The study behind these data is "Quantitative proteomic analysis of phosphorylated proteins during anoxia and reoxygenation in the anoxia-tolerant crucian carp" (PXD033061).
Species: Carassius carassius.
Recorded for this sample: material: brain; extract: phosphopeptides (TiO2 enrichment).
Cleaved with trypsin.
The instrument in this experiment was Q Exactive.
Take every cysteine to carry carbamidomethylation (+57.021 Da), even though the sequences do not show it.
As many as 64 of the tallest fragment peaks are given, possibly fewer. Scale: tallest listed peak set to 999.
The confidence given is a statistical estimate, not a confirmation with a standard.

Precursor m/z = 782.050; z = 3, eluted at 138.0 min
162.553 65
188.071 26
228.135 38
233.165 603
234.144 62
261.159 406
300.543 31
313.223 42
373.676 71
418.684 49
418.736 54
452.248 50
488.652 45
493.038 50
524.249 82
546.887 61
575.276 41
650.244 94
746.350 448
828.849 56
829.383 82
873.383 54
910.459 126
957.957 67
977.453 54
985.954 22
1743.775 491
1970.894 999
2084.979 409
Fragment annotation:
  234.144 y2
  452.248 y4
  910.459 y8
  524.249 y9(2+)
  1743.775 y15
  1970.894 y18
  985.954 y18(2+)
  261.159 b2
  977.453 y18-NH3(2+)
  233.165 a2
  228.135 int. IGG
Leading candidate: LFIGGLSYDTTEHSLEEAFSK 0.90
Calculated mass: 2343.1271 Da
Bonds covered: 7 of 20
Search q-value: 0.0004
Protein: Cold-inducible RNA-binding protein B (LOC113064917, A0A6P6M548)
Position in protein: 7-27
Observed mass: 2343.128 Da
Residues the ladder does not order: L1-F2, G4-L6, S7-E12, S14-E17, A18-F19, S20-K21